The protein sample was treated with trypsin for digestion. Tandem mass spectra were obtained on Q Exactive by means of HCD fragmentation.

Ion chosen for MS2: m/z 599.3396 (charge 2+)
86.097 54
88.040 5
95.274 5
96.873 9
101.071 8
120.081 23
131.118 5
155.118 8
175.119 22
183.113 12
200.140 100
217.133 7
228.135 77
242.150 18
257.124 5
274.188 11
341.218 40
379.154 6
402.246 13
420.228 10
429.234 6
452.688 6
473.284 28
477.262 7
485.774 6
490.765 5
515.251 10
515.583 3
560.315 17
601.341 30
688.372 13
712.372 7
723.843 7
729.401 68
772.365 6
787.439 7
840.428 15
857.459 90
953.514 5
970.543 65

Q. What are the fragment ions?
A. y1 +R at 175.12, y2 +V at 274.19, y3 +Q at 402.25, y4 +A at 473.28, y5 +Q at 601.34, y6 +Q at 729.40, y7 +Q at 857.46, y7^2 at 429.23, y8 +L at 970.54, y8^2 at 485.77, b2 +NL at 228.14, b3 +L at 341.22, y6-NH3 at 712.37, y7-NH3 at 840.43, y8-NH3 at 953.51, y8-NH3^2 at 477.26, a2 at 200.14, internal LQ at 242.15, internal QQ at 257.12, Imm-L/I at 86.10, Imm-Q at 101.07

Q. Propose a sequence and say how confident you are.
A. NLLQQQAQVR (99%)

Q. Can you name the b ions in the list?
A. b2 and b3.